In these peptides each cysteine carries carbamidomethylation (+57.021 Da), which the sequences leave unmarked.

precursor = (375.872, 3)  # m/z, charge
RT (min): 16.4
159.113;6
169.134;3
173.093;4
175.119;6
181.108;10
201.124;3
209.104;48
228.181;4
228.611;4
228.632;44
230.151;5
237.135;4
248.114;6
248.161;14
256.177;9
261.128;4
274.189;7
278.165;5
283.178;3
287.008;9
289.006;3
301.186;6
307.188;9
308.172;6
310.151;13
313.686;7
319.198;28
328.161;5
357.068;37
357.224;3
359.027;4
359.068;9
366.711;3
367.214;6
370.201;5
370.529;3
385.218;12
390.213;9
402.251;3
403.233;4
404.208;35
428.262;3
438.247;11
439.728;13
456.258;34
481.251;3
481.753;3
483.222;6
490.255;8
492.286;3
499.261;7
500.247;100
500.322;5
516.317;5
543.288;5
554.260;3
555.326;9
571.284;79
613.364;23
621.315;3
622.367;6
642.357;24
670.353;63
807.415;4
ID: RVEDAVHATK - 99%
Modified residues: none | Backbone bonds with an ion: 8 of 9 | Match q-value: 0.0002 | Taxon: Aquifex aeolicus | Observed mass: 1124.594 Da | Order not fixed by the main ion series: R1-V2
Matched peaks: {"b4": 500.247, "b5": 571.284, "b6": 670.353, "int(HA)": 209.104, "y4++": 228.632, "b7++": 404.208, "y4": 456.258, "y3": 319.198, "a6": 642.357, "y2": 248.161, "int(HAT)": 310.151, "b8++": 439.728, "b3": 385.218, "y4-H2O": 438.247, "int(HA-CO)": 181.108, "y5": 555.326, "b2": 256.177, "b9++": 490.255, "y6++": 313.686, "b4-NH3": 483.222, "int(AVH)": 308.172, "y3-H2O": 301.186, "prec-NH3+++": 370.201, "a5": 543.288, "y2-H2O": 230.151, "y5++": 278.165, "a2": 228.181, "int(VH)": 237.135, "int(AT)": 173.093, "b7": 807.415, "a3": 357.224, "b5-NH3": 554.260, "b9-H2O++ M+1": 481.753, "b9-H2O++": 481.251}

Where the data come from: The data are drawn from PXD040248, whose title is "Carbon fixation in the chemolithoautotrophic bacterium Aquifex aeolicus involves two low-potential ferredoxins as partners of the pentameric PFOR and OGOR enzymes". Organism(s): Aquifex aeolicus. Experimental condition: strain: VF5; material: cells; medium: SME mineral medium with thiosulfate under H2/CO2; time: late exponential phase; extract: total protein extract (5% SDS), S-Trap digestion. Protease used: trypsin. Instrument used: Q Exactive. Fragmentation used: HCD.